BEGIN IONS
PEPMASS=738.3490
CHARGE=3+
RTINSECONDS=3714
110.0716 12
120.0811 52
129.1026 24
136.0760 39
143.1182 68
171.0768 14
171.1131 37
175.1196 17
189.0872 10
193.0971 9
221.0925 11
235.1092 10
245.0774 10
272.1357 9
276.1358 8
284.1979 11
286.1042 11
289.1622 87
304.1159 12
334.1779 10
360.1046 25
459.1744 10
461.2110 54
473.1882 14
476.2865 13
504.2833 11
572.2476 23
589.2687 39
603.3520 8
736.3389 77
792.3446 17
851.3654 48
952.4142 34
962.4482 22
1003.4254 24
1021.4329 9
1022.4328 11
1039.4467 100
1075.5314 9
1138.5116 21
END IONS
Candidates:
1. GILGYVDEDLVSTDFQGDNR - firm
PTMs: none
Calculated mass: 2212.0284 Da
Precursor error: -1.5 ppm
Intensity explained: 92%
Backbone bonds with an ion: 14 of 19
Precursor neutral mass: 2212.025 Da
Residues whose order the peaks leave open: G1-I2, G4-Y5, D7-D9, G17-D18
Interpreted peaks: 1039.4467 [y9], 289.1622 [y2], 736.3389 [y6], 143.1182 [a2], 461.2110 [y4], 120.0811 [imm. F], 851.3654 [y7], 589.2687 [y5], 136.0760 [imm. Y], 171.1131 [b2], 952.4142 [y8], 360.1046 [int(DED)], 572.2476 [y5-NH3], 962.4482 [b9], 1138.5116 [y10], 175.1196 [y1], 171.0768 [int(ST-H2O)], 473.1882 [int(DEDL)], 476.2865 [a5], 304.1159 [int(STD)], 1022.4328 [y9-H2O 13C], 284.1979 [b3], 221.0925 [int(GY)], 504.2833 [b5], 286.1042 [int(STD-H2O)], 245.0774 [int(DE)], 459.1744 [int(VDED)], 189.0872 [int(ST)], 334.1779 [int(LGY)], 1075.5314 [b10], 1021.4329 [y9-H2O], 193.0971 [int(GY-CO)], 272.1357 [y2-NH3], 276.1358 [int(FQ)], 603.3520 [b6]

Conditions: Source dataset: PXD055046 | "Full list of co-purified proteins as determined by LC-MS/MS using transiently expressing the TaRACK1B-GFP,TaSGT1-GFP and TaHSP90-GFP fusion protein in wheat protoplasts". In terms of species, the sample is from Triticum aestivum. GFP-tagged wheat proteins TaRACK1B, TaSGT1 and TaHSP90 were transiently expressed in wheat protoplasts and immunoprecipitated to identify their co-purifying interacting proteins by LC-MS/MS. Each run holds the pull-down of one bait protein. Recorded for this sample: material: protoplasts; genotype: transient expression of TaSGT1-GFP; treatment: bait TaSGT1-GFP; time: 16 h after transfection; extract: immunoprecipitation eluate. The proteins had been digested by trypsin. Fragmentation technique: HCD.